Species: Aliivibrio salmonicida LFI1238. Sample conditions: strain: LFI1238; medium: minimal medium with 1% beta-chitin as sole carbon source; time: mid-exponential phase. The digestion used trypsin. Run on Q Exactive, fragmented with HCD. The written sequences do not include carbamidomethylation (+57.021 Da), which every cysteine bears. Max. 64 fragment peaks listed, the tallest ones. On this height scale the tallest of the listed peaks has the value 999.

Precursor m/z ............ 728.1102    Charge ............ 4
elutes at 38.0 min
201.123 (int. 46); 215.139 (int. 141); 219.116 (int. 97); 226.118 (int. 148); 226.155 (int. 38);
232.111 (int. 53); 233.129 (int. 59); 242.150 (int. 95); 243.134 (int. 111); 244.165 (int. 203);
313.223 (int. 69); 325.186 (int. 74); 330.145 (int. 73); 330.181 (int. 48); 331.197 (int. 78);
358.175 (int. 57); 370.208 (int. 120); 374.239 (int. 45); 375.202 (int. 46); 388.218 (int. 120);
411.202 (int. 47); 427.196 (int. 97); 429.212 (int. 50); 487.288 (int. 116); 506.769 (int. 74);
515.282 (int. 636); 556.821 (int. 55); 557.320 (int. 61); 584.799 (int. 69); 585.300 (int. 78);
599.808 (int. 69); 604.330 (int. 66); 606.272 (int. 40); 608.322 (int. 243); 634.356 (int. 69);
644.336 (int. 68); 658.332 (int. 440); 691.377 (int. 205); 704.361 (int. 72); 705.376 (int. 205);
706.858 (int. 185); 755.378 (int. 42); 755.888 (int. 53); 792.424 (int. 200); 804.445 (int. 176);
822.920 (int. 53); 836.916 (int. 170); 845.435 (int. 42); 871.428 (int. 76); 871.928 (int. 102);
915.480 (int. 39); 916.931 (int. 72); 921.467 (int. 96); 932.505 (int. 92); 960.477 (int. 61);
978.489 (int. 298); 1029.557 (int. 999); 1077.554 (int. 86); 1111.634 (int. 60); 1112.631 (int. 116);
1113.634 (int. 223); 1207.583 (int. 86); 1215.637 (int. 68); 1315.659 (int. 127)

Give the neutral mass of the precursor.
The m/z less the proton mass (1.00728), all multiplied by 4, is 2908.412 Da.

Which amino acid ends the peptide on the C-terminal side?
Lysine, K.

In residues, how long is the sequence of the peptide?
25 residues.

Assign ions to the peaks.
244.165 → y2 +PK
331.197 → y3 +S
388.218 → y4 +G
487.288 → y5 +V
634.356 → y6 +F
691.377 → y7 +G
792.424 → y8 +T
921.467 → y9 +E
978.489 → y10 +G
1077.554 → y11 +V
584.799 → b9^2+
1315.659 → b10 +F
658.332 → b10^2+
706.858 → b11^2+ +P
755.378 → b12^2+ +P
836.916 → b13^2+ +Y
916.931 → b14^2+ +C
226.155 → y2-18
370.208 → y4-18
960.477 → y10-18
226.118 → b2-18
358.175 → int PPY
585.300 → b9^2+ M+1

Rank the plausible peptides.
1. KDHFLLHYNFPPYCVGETGFVGSPK (confidence 99%)

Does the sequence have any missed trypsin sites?
1 missed: after K1.

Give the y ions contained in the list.
y2, y3, y4, y5, y6, y7, y8, y9, y10 and y11.